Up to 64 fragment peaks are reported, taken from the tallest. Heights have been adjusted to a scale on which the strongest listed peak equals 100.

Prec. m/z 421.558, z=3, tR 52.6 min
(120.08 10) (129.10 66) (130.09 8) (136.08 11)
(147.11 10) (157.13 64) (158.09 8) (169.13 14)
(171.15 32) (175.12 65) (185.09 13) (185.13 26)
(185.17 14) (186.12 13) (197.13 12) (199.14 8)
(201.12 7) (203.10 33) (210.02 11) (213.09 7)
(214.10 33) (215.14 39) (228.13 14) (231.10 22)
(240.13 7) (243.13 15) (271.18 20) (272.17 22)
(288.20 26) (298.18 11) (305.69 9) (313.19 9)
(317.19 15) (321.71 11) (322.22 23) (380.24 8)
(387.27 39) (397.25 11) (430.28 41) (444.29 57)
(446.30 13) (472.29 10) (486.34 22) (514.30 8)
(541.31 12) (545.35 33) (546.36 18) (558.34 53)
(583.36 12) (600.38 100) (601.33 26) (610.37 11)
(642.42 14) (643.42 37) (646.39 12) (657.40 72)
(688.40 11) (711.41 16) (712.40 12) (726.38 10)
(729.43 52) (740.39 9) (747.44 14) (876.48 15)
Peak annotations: 175.12 y1, 288.20 y2, 387.27 y3, 444.29 y4, 545.35 y5, 646.39 y6, 747.44 y7, 876.48 y8, 158.09 y1-17, 271.18 y2-17, 729.43 y7-18, 240.13 b3-18, 129.10 a2
Top candidate: GVTEETTTGVLR
Posterior probability: 99%
Not ruled out: -
Modifications: none
Calculated mass: 1261.6514 Da
Matched intensity: 29%
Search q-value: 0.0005
Species: Mycobacterium tuberculosis
Observed mass: 1261.652 Da
Order not shown by the fragments: G1-E4

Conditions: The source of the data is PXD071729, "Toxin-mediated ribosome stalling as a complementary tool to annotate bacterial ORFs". The sample comes from Mycobacterium tuberculosis H37Rv. Digestion: trypsin. Acquisition instrument: Orbitrap Eclipse.